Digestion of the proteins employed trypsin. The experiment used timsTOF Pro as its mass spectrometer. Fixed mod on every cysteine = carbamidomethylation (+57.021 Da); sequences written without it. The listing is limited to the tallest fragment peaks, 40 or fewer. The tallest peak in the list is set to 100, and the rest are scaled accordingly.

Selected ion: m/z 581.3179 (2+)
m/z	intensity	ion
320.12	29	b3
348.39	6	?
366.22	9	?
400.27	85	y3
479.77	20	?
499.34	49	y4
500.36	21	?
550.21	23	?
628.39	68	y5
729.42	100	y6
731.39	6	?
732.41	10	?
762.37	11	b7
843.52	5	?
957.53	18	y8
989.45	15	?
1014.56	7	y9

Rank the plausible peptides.
FGDITEVPKR (firm, 99%)

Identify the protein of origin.
RagB/SusD domain protein (Fjoh_0404, A5FMX2), residues 443 to 452.